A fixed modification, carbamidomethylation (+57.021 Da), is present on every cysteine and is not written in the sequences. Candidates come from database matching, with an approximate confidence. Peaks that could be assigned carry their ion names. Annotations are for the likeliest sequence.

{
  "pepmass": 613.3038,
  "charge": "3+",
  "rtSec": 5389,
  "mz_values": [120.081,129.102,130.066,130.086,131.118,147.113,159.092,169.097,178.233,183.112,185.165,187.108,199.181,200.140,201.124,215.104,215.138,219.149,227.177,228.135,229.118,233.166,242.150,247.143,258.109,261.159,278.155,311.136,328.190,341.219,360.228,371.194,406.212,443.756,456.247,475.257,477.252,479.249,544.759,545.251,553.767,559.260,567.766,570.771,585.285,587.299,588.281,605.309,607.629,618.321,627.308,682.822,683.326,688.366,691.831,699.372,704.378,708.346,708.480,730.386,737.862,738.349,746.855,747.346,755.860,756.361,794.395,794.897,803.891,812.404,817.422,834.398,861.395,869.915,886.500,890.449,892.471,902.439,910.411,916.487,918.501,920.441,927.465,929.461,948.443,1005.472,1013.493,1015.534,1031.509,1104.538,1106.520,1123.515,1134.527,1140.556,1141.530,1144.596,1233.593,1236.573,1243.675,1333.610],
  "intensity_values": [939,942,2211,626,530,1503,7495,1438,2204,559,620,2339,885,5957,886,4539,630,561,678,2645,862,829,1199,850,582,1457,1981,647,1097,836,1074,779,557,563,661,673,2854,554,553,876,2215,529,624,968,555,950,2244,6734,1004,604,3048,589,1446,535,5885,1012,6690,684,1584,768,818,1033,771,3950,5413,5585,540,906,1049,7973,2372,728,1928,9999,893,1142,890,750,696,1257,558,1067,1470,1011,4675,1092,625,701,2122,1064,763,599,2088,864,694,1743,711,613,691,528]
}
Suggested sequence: no peptide assigned

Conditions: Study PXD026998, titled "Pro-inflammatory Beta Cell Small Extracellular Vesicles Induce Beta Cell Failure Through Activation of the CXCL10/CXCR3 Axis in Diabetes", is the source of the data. Species sampled: Mus musculus. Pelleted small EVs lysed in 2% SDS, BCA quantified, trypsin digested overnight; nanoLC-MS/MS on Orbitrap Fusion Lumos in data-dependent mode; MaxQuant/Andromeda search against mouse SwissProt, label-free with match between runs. Sample conditions: strain: MIN6; material: small extracellular vesicles from beta cells; treatment: pro-inflammatory cytokines. Digestion: trypsin. The instrument in this experiment was Orbitrap Fusion Lumos; ions were fragmented by HCD.